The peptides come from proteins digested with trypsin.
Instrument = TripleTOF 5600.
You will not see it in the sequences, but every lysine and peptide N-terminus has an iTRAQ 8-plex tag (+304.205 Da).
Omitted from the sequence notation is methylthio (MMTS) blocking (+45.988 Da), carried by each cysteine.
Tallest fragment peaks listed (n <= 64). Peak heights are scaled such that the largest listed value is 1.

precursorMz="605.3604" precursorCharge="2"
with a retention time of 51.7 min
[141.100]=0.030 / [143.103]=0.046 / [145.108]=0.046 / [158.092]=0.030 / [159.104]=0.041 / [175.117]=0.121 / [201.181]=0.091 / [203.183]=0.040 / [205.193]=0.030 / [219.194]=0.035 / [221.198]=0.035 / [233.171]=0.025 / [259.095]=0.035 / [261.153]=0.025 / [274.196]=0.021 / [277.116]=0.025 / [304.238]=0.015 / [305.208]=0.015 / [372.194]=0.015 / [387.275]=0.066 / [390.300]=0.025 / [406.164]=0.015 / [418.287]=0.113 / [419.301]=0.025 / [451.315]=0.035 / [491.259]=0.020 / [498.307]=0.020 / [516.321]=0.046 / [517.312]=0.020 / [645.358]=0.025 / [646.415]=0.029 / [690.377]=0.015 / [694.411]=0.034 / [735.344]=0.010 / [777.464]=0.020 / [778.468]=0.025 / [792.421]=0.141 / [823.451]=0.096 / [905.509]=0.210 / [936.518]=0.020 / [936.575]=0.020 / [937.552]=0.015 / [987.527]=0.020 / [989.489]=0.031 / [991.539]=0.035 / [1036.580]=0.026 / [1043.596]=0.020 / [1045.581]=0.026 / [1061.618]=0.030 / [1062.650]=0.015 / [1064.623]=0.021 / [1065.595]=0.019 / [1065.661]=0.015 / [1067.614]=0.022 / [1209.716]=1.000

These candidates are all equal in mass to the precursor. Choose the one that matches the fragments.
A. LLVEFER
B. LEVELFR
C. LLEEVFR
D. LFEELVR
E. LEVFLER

D. b and y ions with a match: 2 for A, 3 for B, 2 for C, 8 for D and 3 for E.

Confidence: almost certain
Peaks accounted for:
m/z 158.09: y1-NH3
m/z 175.12: y1
m/z 387.28: y3
m/z 390.30: a1
m/z 406.16: internal FEE
m/z 498.31: y4-H2O
m/z 516.32: y4
m/z 645.36: y5
m/z 694.41: b3
m/z 792.42: y6
m/z 823.45: b4
m/z 936.52: b5
m/z 1209.72: prec